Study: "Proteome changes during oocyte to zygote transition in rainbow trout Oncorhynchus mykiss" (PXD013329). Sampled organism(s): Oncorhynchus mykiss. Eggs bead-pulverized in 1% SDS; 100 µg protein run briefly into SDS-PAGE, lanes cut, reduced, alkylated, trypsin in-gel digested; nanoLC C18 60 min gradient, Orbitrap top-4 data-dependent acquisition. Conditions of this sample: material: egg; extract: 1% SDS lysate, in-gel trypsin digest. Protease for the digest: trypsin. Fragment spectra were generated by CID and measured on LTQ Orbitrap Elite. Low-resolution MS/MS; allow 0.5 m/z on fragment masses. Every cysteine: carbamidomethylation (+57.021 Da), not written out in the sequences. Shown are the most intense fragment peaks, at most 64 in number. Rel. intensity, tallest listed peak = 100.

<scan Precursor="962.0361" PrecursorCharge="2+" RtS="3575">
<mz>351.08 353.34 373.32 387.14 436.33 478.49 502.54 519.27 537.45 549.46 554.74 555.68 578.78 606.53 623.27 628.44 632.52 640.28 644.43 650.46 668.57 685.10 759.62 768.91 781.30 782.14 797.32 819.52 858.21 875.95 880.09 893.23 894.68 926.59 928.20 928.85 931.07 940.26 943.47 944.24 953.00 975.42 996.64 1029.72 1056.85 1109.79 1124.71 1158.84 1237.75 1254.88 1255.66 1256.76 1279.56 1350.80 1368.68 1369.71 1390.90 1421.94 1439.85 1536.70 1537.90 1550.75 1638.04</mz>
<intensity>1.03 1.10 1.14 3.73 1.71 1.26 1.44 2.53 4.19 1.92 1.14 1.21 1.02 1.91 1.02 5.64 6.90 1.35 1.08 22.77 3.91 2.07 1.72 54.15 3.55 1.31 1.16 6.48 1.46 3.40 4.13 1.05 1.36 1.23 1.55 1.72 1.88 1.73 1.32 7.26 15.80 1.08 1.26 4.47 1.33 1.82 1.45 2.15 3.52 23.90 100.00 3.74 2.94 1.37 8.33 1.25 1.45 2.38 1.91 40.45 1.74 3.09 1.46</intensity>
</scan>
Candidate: ATLTPALPETFHAAQ[+0.9840]LLK
Reliability: 98%
Formula: C89H143N21O26; Theoretical neutral mass: 1922.0513 Da; Bond coverage: 9 of 17; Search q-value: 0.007; Residues whose order the peaks leave open: A1-T2, P5-A6, P8-E9, T10-F11, A13-Q15, L16-K18
Fragment assignments: b4 (387.14), b6-H2O (537.45), y11^2 (628.44), b7-H2O (650.46), b7 (668.57), y12^2 (685.10), y14^2 (768.91), y7 (781.30), y7 M+1 (782.14), y15^2 (819.52), y16^2 (875.95), parent-H2O^2 (953.00), y9 (1029.72), y11-H2O (1237.75), y11 (1255.66), y11 M+1 (1256.76), b12 (1279.56), y12 (1368.68), y12 M+1 (1369.71), y14 (1536.70), y14 M+1 (1537.90), b15 (1550.75)